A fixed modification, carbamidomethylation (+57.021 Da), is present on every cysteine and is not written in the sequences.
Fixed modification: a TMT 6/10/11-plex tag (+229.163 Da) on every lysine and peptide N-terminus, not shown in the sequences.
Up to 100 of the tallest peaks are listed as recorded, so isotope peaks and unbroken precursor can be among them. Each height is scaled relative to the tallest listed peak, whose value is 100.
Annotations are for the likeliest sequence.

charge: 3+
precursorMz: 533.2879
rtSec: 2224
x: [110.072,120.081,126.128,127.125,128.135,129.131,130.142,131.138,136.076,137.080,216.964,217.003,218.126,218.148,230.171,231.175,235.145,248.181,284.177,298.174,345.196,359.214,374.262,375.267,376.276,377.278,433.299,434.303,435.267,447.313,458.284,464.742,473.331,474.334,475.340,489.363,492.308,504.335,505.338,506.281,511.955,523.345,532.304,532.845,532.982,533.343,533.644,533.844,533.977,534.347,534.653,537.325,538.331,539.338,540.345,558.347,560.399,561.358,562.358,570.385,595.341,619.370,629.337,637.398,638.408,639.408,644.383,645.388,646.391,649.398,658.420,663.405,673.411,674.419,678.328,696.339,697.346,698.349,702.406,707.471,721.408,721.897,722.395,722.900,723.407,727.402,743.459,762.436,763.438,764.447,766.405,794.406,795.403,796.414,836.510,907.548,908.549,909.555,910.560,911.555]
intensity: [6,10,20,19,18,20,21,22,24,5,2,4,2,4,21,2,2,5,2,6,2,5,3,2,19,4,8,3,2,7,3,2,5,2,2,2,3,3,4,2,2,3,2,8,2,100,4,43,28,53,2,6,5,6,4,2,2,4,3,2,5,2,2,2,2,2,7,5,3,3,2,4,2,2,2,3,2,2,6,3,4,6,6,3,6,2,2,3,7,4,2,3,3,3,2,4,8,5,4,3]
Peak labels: 376.276 -> y1 | 523.345 -> y2 | 727.402 -> y4 | 345.196 -> b1 | 458.284 -> b2 | 595.341 -> b3 | 298.174 -> b3^2 | 464.742 -> b6^2 | 505.338 -> y2-H2O | 663.405 -> y4-CH4SO | 511.955 -> precursor-CH4SO^3 | 110.072 -> imm H | 120.081 -> imm F | 230.171 -> whole tag | 126.128 -> tag reporter | 127.125 -> tag reporter | 128.135 -> tag reporter | 129.131 -> tag reporter | 130.142 -> tag reporter | 131.138 -> tag reporter | 231.175 -> whole tag+i | 377.278 -> y1+i
Likeliest peptide: DLHFEGM(+15.99)FK, very strong
Mods: oxidation on M7
Mass error: +2.7 ppm
Intensity explained: 30%
Bonds covered: 7 of 8
From protein: ER membrane protein complex subunit 3 (Emc3, Q5U2V8)
Protein positions: 245-253
Protein's organism: Rattus norvegicus
Measured neutral mass: 1596.842 Da
Order taken from the database: F4-E5

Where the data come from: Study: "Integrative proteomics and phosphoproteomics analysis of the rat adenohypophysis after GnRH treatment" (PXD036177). The sample analysed here came from Rattus norvegicus. Recorded for this sample: material: adenohypophysis; multiplexed conditions: negative control and GnRH (gonadorelin) treated. Protease used: trypsin. For these measurements the instrument was Q Exactive HF and fragmentation was done by HCD.